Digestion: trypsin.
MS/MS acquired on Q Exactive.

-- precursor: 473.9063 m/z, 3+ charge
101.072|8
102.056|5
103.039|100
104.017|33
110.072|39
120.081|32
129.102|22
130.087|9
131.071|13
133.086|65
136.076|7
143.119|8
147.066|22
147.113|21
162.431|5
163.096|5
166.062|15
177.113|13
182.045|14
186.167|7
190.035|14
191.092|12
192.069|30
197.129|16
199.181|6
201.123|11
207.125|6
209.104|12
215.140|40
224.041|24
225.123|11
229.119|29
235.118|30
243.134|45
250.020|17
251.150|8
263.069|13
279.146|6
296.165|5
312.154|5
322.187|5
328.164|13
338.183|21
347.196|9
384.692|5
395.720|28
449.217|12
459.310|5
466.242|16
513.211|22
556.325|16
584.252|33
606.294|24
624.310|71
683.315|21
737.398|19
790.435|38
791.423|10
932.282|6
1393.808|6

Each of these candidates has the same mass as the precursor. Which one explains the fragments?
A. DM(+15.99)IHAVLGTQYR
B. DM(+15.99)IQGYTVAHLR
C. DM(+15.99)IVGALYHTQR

A
Matched ions (b and y): 8 for A, 1 for B and 1 for C.

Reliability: 0.99
Peak annotations:
y2 338.18
y3 466.24
y5 624.31
y6 737.40
b2 263.07
b4 513.21
b5 584.25
b6 683.32
y3-NH3 449.22
y5-H2O 606.29
b3-CH4SO 312.15
internal-IHA 322.19
Imm-Q 101.07
Imm-H 110.07
Imm-Y 136.08